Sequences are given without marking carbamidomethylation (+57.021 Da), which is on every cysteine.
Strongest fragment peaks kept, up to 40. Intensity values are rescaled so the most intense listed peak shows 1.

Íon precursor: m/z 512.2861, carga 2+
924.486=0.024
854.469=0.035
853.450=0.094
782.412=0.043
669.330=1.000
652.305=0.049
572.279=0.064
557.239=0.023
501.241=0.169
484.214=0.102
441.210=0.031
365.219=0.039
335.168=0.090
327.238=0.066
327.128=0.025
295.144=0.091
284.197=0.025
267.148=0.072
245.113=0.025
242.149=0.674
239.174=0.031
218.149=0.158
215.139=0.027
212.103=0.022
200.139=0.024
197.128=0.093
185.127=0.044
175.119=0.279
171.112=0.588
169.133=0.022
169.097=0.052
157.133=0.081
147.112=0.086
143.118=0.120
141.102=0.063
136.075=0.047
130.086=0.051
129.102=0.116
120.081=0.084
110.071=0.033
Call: VAALPAPNDR [high, 99%]
Modifications: none | Elemental formula: C44H74N14O14 | Calculated monoisotopic mass: 1022.5509 Da | Bonds covered: 7 of 9 | Observed mass: 1022.558 Da | Stretches of unproven order: P7-D9
Fragment annotation:
175.12 y1
501.24 y4
572.28 y5
669.33 y6
335.17 y6++
782.41 y7
853.45 y8
924.49 y9
171.11 b2
242.15 b3
484.21 y4-NH3
652.31 y6-NH3
143.12 a2
141.10 int(PA-CO)
157.13 int(AL-CO)
169.10 int(PA)
185.13 int(AL)
212.10 int(PN)
327.13 int(PND)

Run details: The protein sample was treated with trypsin for digestion. Instrument used: Q Exactive. Fragmentation used: HCD.